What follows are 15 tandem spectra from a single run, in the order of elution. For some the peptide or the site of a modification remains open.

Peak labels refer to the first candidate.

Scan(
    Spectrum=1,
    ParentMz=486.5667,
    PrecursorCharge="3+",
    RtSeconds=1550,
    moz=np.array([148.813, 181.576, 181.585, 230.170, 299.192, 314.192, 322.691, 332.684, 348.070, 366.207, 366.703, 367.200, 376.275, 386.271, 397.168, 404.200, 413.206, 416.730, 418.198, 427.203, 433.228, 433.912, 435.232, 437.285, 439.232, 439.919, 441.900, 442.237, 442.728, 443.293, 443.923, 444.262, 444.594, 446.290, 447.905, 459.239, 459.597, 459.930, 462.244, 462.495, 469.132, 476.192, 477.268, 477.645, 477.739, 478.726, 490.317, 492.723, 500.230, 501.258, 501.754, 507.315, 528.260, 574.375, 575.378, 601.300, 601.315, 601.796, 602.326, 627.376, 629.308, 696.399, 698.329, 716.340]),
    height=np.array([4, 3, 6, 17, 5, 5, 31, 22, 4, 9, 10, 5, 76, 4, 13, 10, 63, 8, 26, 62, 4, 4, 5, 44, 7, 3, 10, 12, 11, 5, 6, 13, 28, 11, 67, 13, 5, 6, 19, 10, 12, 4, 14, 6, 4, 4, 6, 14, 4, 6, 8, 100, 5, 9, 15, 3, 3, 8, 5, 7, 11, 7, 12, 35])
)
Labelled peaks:
376.28: y1
507.32: y2
322.69: y3²⁺
366.21: y4²⁺
416.73: y5²⁺
500.23: y6²⁺
459.24: b2
476.19: b6²⁺
528.26: b3-H3PO4
629.31: b4-H3PO4
716.34: b5-H3PO4
427.20: b6-H3PO4²⁺
492.72: b7-H3PO4²⁺
230.17: whole tag
Best match: [TMT6plex]-NDS[Phospho]TSHMK[TMT6plex]
Estimated probability: 0.95
PTMs: a TMT 6/10/11-plex tag on the N-terminus, phosphorylation on S3 and a TMT 6/10/11-plex tag on K8
Precursor error: -0.3 ppm
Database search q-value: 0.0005
Species: Plasmodium falciparum
Measured neutral mass: 1456.678 Da

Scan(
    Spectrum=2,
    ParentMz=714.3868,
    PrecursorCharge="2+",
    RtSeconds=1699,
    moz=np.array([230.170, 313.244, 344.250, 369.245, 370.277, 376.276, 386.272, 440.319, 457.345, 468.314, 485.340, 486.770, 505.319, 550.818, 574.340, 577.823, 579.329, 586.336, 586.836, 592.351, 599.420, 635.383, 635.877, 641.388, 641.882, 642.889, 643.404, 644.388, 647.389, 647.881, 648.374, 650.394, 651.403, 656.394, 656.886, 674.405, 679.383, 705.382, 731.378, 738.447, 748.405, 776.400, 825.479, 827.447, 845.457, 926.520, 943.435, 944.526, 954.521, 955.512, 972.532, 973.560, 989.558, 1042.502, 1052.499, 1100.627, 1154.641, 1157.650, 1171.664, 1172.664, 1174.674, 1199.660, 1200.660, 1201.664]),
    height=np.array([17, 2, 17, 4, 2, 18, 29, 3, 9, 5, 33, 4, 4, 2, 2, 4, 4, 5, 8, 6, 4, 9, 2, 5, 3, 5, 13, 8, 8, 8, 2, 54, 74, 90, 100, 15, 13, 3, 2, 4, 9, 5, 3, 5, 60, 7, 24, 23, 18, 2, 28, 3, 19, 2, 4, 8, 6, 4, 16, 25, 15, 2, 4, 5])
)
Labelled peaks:
376.28: y1
505.32: y2
592.35: y3
679.38: y4
943.44: y6
1042.50: y7
386.27: b1
485.34: b2
1052.50: b7
574.34: y3-H2O
748.41: y5-H3PO4
845.46: y6-H3PO4
944.53: y7-H3PO4
468.31: b2-NH3
731.38: b4-H2O
738.45: b5-H3PO4
825.48: b6-H3PO4
954.52: b7-H3PO4
457.35: a2
705.38: precursor-H2O²⁺
230.17: whole tag
Best match: [TMT6plex]-RVPS[Phospho]SSEK[TMT6plex]
Estimated probability: 0.98
PTMs: a TMT 6/10/11-plex tag on the N-terminus, phosphorylation on S4 and a TMT 6/10/11-plex tag on K8
Precursor error: +0.3 ppm
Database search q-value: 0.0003
Species: Plasmodium falciparum
Measured neutral mass: 1426.759 Da

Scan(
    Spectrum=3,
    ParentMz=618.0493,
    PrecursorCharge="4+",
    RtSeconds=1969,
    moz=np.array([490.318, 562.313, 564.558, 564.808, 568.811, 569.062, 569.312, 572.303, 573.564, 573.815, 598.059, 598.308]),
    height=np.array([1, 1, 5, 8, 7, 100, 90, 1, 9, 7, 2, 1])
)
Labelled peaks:
490.32: y2
572.30: y5²⁺
598.31: y10³⁺
Best match: [TMT6plex]-T[Phospho]EHESYNRK[TMT6plex]ES[Phospho]NK[TMT6plex]
Estimated probability: 0.35
Alternatives: [TMT6plex]-T[Phospho]EHES[Phospho]YNRK[TMT6plex]ESNK[TMT6plex] 0.25; [TMT6plex]-TEHES[Phospho]YNRK[TMT6plex]ES[Phospho]NK[TMT6plex] 0.20
Species: Plasmodium falciparum
Measured neutral mass: 2468.168 Da

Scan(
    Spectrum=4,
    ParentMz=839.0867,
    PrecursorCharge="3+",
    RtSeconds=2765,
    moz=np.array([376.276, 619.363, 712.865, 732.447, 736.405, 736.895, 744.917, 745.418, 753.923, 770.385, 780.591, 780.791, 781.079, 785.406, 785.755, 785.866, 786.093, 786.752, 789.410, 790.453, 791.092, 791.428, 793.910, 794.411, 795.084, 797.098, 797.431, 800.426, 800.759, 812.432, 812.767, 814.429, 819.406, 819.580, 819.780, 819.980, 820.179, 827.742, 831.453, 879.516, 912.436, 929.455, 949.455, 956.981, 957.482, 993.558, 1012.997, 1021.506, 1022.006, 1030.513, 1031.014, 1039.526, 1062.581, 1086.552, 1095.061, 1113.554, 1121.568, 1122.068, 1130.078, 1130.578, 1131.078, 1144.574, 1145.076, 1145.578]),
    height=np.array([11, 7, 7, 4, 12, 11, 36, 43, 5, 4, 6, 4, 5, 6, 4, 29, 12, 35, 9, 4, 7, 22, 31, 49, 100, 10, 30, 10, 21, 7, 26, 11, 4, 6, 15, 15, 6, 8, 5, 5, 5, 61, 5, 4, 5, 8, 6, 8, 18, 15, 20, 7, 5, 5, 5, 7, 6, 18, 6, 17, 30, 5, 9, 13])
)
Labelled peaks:
376.28: y1
619.36: y3
732.45: y4
879.52: y5
993.56: y6
793.91: y10²⁺
814.43: b5
929.46: b6
1062.58: y7-H3PO4
744.92: y10-H3PO4²⁺
912.44: b6-NH3
712.87: b10-H3PO4²⁺
956.98: b14-H3PO4²⁺
1021.51: b15-H3PO4²⁺
745.42: y10-H3PO4²⁺+i
794.41: y10²⁺+i
957.48: b14-H3PO4²⁺+i
1022.01: b15-H3PO4²⁺+i
Best match: [TMT6plex]-NQNVEDRRNS[Phospho]NFINEK[TMT6plex]
Estimated probability: 0.99
PTMs: a TMT 6/10/11-plex tag on the N-terminus, phosphorylation on S10 and a TMT 6/10/11-plex tag on K16
Precursor error: +0.0 ppm
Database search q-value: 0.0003
Species: Plasmodium falciparum
Measured neutral mass: 2514.238 Da

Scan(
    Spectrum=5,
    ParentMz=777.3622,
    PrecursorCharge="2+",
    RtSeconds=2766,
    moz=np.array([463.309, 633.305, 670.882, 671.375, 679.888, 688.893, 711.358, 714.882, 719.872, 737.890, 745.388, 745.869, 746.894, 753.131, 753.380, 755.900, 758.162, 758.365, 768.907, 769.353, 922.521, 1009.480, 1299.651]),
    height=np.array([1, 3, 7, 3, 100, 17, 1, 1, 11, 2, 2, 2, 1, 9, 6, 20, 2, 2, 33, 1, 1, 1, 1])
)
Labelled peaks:
463.31: y2
769.35: b4-H3PO4
Best match: [TMT6plex]-S[Phospho]LNY[Phospho]HSSK[TMT6plex]
Estimated probability: 0.45
Alternatives: [TMT6plex]-S[Phospho]LNYHS[Phospho]SK[TMT6plex] 0.35; [TMT6plex]-SLNY[Phospho]HS[Phospho]SK[TMT6plex] 0.05
Species: Plasmodium falciparum
Measured neutral mass: 1552.710 Da

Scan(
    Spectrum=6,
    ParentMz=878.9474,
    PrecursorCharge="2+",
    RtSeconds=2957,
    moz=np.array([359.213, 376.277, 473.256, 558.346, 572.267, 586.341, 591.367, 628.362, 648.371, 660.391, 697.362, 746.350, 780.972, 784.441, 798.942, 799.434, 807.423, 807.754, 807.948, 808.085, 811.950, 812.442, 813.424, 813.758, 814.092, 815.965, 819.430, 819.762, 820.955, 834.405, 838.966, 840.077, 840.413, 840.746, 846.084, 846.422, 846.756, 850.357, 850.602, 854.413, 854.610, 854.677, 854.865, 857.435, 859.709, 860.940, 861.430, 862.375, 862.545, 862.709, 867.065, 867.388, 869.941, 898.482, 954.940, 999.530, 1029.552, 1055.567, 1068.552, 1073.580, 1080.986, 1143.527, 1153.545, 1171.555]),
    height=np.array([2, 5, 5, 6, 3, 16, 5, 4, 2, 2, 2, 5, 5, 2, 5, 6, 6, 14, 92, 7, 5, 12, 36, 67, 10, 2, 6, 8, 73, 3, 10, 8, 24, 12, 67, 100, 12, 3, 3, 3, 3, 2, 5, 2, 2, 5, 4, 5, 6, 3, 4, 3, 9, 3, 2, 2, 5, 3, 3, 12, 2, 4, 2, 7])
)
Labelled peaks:
376.28: y1
591.37: y3
1171.56: y8
359.21: b1
473.26: b2
586.34: b3
784.44: b5
898.48: b6
999.53: b7
660.39: y4-H3PO4
1073.58: y8-H3PO4
1153.55: y8-H2O
1068.55: b8-H3PO4
558.35: a3
869.94: precursor-H2O²⁺
Best match: [TMT6plex]-ENLPTNTS[Phospho]NTK[TMT6plex]
Estimated probability: 0.85
PTMs: a TMT 6/10/11-plex tag on the N-terminus, phosphorylation on S8 and a TMT 6/10/11-plex tag on K11
Precursor error: -0.4 ppm
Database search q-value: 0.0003
Species: Plasmodium falciparum
Measured neutral mass: 1755.880 Da

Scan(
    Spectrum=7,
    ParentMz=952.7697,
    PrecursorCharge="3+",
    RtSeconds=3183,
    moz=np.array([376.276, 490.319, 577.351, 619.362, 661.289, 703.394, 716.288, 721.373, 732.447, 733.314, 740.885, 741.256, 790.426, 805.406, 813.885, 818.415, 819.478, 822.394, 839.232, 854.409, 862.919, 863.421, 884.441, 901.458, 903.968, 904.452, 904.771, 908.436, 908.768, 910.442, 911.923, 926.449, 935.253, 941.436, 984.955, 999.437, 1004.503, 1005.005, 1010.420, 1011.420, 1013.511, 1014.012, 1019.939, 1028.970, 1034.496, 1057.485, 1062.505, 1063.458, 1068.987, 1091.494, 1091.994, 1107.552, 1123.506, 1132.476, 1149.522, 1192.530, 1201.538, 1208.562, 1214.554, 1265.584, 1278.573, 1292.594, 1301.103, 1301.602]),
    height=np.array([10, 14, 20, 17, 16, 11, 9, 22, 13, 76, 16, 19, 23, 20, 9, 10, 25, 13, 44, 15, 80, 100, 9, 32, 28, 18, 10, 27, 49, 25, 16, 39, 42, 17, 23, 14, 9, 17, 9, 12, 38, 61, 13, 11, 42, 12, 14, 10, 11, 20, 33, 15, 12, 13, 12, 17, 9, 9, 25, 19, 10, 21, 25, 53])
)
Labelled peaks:
376.28: y1
490.32: y2
577.35: y3
1132.48: y8
1062.51: y14²⁺
733.31: b4
1010.42: b6
1123.51: b7
740.89: b8²⁺
805.41: b9²⁺
862.92: b10²⁺
984.96: b12²⁺
703.39: y5-H3PO4
790.43: y6-H3PO4
999.44: y7-H2O
1034.50: y8-H3PO4
1149.52: y9-H3PO4
1278.57: y10-H3PO4
818.42: y11-H3PO4²⁺
1013.51: y14-H3PO4²⁺
716.29: b4-NH3
854.41: b10-NH3²⁺
911.92: b11-NH3²⁺
1091.49: b15-H3PO4²⁺
863.42: b10²⁺+i
1014.01: y14-H3PO4²⁺+i
1091.99: b15-H3PO4²⁺+i
Best match: [TMT6plex]-NNC[Carbamidomethyl]DYNIK[TMT6plex]EDDESGS[Phospho]SNK[TMT6plex]
Estimated probability: 0.85
Alternatives: [TMT6plex]-NNC[Carbamidomethyl]DYNIK[TMT6plex]EDDES[Phospho]GSSNK[TMT6plex] 0.10
PTMs: a TMT 6/10/11-plex tag on the N-terminus, carbamidomethylation on C3, a TMT 6/10/11-plex tag on K8, phosphorylation on S15 and a TMT 6/10/11-plex tag on K18
Precursor error: -0.6 ppm
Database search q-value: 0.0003
Species: Plasmodium falciparum
Measured neutral mass: 2855.287 Da

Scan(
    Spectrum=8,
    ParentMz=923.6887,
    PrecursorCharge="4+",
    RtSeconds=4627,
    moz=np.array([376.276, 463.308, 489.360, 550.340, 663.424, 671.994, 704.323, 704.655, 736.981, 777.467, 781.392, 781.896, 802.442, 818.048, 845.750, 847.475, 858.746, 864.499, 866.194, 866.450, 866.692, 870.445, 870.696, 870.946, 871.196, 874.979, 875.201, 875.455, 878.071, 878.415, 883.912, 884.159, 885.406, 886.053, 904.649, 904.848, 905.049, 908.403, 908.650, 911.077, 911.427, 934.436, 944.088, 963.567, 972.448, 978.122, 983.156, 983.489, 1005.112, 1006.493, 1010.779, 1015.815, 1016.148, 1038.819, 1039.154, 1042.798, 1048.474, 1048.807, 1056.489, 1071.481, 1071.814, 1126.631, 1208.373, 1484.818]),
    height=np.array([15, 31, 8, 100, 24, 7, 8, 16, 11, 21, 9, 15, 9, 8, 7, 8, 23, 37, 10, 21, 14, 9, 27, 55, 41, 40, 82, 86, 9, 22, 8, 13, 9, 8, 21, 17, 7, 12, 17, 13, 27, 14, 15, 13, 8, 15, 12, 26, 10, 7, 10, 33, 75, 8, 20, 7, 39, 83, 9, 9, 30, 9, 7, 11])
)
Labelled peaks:
376.28: y1
463.31: y2
550.34: y3
663.42: y4
777.47: y5
864.50: y6
963.57: y7
1126.63: y8
1484.82: y12
847.48: y6-NH3
Best match: [TMT6plex]-EAHS[Phospho]ES[Phospho]EEPVHK[TMT6plex]NDGSTLYVSNLSSK[TMT6plex]
Estimated probability: 0.70
Alternatives: [TMT6plex]-EAHS[Phospho]ESEEPVHK[TMT6plex]NDGS[Phospho]TLYVSNLSSK[TMT6plex] 0.10
Measured neutral mass: 3690.726 Da

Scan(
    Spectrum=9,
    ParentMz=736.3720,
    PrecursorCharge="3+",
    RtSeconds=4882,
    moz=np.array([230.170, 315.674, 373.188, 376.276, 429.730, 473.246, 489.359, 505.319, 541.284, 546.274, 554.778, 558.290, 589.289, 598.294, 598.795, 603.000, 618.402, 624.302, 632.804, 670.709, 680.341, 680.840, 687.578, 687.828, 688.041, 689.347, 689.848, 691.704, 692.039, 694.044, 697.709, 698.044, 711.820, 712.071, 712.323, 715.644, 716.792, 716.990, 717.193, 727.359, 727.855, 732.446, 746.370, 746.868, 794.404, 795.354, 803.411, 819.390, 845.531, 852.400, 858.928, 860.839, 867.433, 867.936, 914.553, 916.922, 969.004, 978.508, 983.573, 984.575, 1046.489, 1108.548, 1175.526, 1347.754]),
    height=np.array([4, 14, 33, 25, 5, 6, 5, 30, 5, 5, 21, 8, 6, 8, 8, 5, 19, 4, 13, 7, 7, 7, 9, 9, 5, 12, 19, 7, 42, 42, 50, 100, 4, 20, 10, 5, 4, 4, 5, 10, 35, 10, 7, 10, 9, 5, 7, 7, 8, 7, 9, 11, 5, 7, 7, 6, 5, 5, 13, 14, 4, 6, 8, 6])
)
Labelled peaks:
376.28: y1
505.32: y2
618.40: y3
732.45: y4
845.53: y5
315.67: b3²⁺
373.19: b4²⁺
429.73: b5²⁺
473.25: b6²⁺
1108.55: b7
554.78: b7²⁺
598.29: b8²⁺
795.35: b11²⁺
914.55: y6-H3PO4
541.28: y7-H2O²⁺
727.36: b4-H2O
589.29: b8-H2O²⁺
632.80: b9-H3PO4²⁺
689.35: b10-H3PO4²⁺
746.37: b11-H3PO4²⁺
867.43: b13-H3PO4²⁺
230.17: whole tag
598.80: b8²⁺+i
689.85: b10-H3PO4²⁺+i
746.87: b11-H3PO4²⁺+i
867.94: b13-H3PO4²⁺+i
Best match: [TMT6plex]-ERDDISYSS[Phospho]LNLEK[TMT6plex]
Estimated probability: 0.80
Alternatives: [TMT6plex]-ERDDISYS[Phospho]SLNLEK[TMT6plex] 0.15
Species: Plasmodium falciparum
Measured neutral mass: 2206.094 Da

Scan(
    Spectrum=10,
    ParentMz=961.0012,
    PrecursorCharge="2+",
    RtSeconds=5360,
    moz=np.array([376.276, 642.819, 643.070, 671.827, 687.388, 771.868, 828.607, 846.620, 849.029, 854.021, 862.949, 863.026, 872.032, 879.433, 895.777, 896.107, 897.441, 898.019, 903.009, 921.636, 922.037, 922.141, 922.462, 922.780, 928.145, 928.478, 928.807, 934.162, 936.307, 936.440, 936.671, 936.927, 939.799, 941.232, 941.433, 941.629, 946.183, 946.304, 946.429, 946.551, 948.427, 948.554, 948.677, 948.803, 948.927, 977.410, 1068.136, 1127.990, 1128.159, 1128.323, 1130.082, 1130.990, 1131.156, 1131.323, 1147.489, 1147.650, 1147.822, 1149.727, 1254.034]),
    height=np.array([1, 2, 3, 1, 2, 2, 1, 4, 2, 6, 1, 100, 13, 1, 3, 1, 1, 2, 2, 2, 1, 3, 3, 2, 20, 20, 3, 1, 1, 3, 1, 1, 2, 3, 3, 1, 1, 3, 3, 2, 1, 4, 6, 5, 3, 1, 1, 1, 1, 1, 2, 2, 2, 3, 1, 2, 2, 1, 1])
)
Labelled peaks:
376.28: y1
846.62: y3
828.61: y3-H2O
977.41: b8-H3PO4
Best match: [Acetyl]-S[Phospho]NIRSLS[Phospho]DLK[TMT6plex]K[TMT6plex]
Estimated probability: 0.30
Alternatives: [Acetyl]-SNIRS[Phospho]LS[Phospho]DLK[TMT6plex]K[TMT6plex] 0.20; [Acetyl]-S[Phospho]NIRS[Phospho]LSDLK[TMT6plex]K[TMT6plex] 0.10
Measured neutral mass: 1919.988 Da

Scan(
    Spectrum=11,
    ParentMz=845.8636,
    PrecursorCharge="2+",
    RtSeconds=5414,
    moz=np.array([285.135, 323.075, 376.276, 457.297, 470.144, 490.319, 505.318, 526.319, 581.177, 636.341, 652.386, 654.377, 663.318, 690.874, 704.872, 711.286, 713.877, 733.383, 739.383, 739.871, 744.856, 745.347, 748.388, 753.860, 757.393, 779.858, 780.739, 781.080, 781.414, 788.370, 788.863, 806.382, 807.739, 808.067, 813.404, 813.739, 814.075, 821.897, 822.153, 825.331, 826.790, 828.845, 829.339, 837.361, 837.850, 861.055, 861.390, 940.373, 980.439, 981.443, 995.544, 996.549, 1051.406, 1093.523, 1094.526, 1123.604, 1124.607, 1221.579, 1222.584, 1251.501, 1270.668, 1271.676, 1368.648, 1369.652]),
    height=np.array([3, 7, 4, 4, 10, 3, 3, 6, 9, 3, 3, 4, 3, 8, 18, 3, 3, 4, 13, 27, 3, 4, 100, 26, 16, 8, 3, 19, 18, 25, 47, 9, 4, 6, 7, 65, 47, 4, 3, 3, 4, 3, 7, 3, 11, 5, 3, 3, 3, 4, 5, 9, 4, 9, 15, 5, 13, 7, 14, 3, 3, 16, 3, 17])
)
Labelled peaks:
323.08: y2
470.14: y3
711.29: y5
825.33: y6
457.30: b2
980.44: b6
1093.52: b7
1221.58: b8
1368.65: b9
581.18: y4-NH3
526.32: b3-H3PO4
654.38: b4-H3PO4
995.54: b7-H3PO4
1123.60: b8-H3PO4
1270.67: b9-H3PO4
Best match: [TMT6plex]-LNS[Phospho]QNNIQFHS[Phospho]
Estimated probability: 0.90
PTMs: a TMT 6/10/11-plex tag on the N-terminus, phosphorylation on S3 and phosphorylation on S11
Precursor error: +0.6 ppm
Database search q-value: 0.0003
Species: Plasmodium falciparum
Measured neutral mass: 1689.713 Da

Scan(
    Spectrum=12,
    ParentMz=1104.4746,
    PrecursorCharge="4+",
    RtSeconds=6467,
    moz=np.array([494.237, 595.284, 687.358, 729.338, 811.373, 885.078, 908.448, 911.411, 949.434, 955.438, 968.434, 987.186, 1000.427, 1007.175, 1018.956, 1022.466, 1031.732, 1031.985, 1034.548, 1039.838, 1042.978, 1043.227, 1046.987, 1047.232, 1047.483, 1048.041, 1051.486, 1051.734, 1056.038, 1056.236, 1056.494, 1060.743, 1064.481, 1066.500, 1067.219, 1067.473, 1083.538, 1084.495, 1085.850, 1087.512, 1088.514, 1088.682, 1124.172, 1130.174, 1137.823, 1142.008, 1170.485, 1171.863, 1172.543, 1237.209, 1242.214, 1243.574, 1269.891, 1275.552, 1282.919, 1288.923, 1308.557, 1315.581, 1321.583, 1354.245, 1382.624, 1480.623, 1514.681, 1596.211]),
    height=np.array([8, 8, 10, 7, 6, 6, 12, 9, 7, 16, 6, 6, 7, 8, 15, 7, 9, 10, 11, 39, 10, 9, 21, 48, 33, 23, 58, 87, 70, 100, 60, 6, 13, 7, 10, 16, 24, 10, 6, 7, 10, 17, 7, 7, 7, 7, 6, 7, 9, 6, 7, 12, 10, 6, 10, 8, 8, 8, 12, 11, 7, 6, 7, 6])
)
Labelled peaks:
494.24: b4
595.28: b5
908.45: b8
729.34: b12²⁺
1000.43: y8-H3PO4
Best match: [Acetyl]-SNIHTLAEYRDDYAENTPFNRTPDYYQSQS[Phospho]S[Phospho]FVQR
Estimated probability: 0.20
Alternatives: [Acetyl]-SNIHTLAEYRDDYAENTPFNRTPDYYQS[Phospho]QSS[Phospho]FVQR 0.15; [Acetyl]-SNIHTLAEYRDDYAENTPFNRTPDYYQS[Phospho]QS[Phospho]SFVQR 0.10
Measured neutral mass: 4413.869 Da

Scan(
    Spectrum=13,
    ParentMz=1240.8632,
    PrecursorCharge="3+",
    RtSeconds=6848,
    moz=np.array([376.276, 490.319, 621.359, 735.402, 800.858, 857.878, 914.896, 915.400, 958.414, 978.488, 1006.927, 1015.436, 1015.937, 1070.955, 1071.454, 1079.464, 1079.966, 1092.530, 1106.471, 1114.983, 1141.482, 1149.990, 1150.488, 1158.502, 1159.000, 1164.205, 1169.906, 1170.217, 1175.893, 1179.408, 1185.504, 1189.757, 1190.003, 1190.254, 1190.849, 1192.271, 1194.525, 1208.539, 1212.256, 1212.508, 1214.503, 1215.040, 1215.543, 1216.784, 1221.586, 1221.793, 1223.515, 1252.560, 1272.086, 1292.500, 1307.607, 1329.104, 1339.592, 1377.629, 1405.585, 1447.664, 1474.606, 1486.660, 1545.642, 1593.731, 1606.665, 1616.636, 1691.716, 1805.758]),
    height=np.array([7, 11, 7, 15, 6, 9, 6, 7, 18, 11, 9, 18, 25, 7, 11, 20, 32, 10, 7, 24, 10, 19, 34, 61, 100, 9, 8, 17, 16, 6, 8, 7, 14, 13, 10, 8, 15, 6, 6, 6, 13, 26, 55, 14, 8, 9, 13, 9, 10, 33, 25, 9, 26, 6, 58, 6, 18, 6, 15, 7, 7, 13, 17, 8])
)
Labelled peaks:
376.28: y1
490.32: y2
621.36: y3
735.40: y4
978.49: y6
1092.53: y7
1252.56: y8
1339.59: y9
1486.66: y10
800.86: y11²⁺
857.88: y12²⁺
914.90: y13²⁺
958.41: y14²⁺
1015.44: y15²⁺
1079.46: y16²⁺
1114.98: y17²⁺
1158.50: y18²⁺
1215.04: y19²⁺
1179.41: b8
1292.50: b9
1405.59: b10
1691.72: b13
1805.76: b14
1006.93: y15-NH3²⁺
1070.96: y16-NH3²⁺
1106.47: y17-NH3²⁺
1149.99: y18-NH3²⁺
1194.53: b9-H3PO4
1307.61: b10-H3PO4
1474.61: b11-H2O
1545.64: b12-H2O
1593.73: b13-H3PO4
915.40: y13²⁺+i
1015.94: y15²⁺+i
1071.45: y16-NH3²⁺+i
1079.97: y16²⁺+i
1150.49: y18-NH3²⁺+i
1159.00: y18²⁺+i
1215.54: y19²⁺+i
Best match: [TMT6plex]-S[Phospho]IGS[Phospho]DDTNILSAQNSNNNFSC[Carbamidomethyl]NNENMNK[TMT6plex]
Estimated probability: 0.40
Alternatives: [TMT6plex]-SIGS[Phospho]DDT[Phospho]NILSAQNSNNNFSC[Carbamidomethyl]NNENMNK[TMT6plex] 0.40; [TMT6plex]-S[Phospho]IGSDDT[Phospho]NILSAQNSNNNFSC[Carbamidomethyl]NNENMNK[TMT6plex] 0.15
Species: Plasmodium falciparum
Measured neutral mass: 3719.568 Da

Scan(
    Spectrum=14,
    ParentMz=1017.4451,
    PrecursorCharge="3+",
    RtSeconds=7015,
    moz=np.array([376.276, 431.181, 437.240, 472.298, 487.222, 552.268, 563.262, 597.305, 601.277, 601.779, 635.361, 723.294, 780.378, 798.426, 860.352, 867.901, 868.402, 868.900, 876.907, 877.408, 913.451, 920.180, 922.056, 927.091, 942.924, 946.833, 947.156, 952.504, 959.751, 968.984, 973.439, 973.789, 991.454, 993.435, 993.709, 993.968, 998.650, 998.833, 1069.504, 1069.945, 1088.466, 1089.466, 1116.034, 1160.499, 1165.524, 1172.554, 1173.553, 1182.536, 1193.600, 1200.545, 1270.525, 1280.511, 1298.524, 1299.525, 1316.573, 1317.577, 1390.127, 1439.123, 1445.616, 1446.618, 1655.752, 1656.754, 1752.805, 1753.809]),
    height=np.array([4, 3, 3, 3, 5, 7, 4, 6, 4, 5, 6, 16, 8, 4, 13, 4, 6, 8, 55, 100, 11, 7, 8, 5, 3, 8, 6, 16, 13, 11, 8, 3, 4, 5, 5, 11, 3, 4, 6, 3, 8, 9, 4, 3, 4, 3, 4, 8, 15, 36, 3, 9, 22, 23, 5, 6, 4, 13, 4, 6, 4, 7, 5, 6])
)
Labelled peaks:
563.26: y4
723.29: y5
860.35: y6
973.44: y7
487.22: y7²⁺
1088.47: y8
601.28: y9²⁺
1316.57: y10
1445.62: y11
1655.75: y13
1752.81: y14
876.91: y14²⁺
472.30: b2
635.36: b3
798.43: b4
913.45: b5
1298.52: b8
867.90: y14-H2O²⁺
868.40: y14-NH3²⁺
1069.50: b7-H3PO4
1200.55: b8-H3PO4
1280.51: b8-H2O
1270.53: a8
437.24: internal PPIE
552.27: internal PPIED
601.78: y9²⁺+i
868.90: y14-NH3²⁺+i
877.41: y14²⁺+i
1089.47: y8+i
1299.53: b8+i
1317.58: y10+i
1446.62: y11+i
1656.75: y13+i
1753.81: y14+i
Best match: [TMT6plex]-EIYYDS[Phospho]SMPPIEDIDIHC[Carbamidomethyl]EVC[Carbamidomethyl]R
Estimated probability: 0.65
Alternatives: [TMT6plex]-EIYYDSS[Phospho]MPPIEDIDIHC[Carbamidomethyl]EVC[Carbamidomethyl]R 0.35
Species: Plasmodium falciparum
Measured neutral mass: 3049.313 Da

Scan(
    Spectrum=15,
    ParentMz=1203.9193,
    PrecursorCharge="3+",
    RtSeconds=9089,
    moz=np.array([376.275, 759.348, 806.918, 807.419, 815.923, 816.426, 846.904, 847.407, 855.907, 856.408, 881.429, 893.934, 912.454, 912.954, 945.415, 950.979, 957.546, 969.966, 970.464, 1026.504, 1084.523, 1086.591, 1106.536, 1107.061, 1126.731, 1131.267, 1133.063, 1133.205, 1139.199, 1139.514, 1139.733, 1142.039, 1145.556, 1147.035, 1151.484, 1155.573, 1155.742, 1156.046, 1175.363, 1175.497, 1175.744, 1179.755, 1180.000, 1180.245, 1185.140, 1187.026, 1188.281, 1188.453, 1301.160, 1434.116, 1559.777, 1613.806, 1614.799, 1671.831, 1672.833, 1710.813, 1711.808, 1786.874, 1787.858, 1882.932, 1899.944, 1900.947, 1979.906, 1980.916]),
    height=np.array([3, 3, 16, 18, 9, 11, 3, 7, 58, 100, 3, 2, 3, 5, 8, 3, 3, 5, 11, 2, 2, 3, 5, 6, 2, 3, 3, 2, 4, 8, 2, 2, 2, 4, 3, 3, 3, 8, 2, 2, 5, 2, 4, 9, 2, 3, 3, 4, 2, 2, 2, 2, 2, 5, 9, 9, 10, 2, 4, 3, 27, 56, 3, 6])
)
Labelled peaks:
376.28: y1
759.35: y4
945.42: y6
1710.81: y13
855.91: y13²⁺
912.45: y14²⁺
969.97: y15²⁺
1026.50: y16²⁺
957.55: b7
1086.59: b8
1671.83: b13
1786.87: b14
1899.94: b15
806.92: y13-H3PO4²⁺
846.90: y13-H2O²⁺
1882.93: b15-NH3
807.42: y13-H3PO4²⁺+i
856.41: y13²⁺+i
912.95: y14²⁺+i
970.46: y15²⁺+i
1672.83: b13+i
1711.81: y13+i
1900.95: b15+i
Best match: [TMT6plex]-LGLSIDEEENNDIDLPPLEETVDATDS[Phospho]K[TMT6plex]
Estimated probability: 0.60
Alternatives: [TMT6plex]-LGLSIDEEENNDIDLPPLEETVDAT[Phospho]DSK[TMT6plex] 0.25
Species: Plasmodium falciparum
Measured neutral mass: 3608.736 Da

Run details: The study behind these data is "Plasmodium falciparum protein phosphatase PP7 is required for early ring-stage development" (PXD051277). Sample from Plasmodium falciparum 3D7. The sample: strain: 3D7 DiCre PP7-HA:loxP; material: schizonts (saponin-lysed parasite pellet); medium: RPMI 1640 with Albumax II in human erythrocytes; extract: SMOAC phosphopeptide enrichment, basic reversed-phase fractionation; tmt channels: vehicle (DMSO) vs rapamycin-induced PP7 disruption, 5 each; fraction: fraction 4. Proteolytic enzyme: trypsin. The measurements used Orbitrap Eclipse as the mass spectrometer and CID for fragmentation.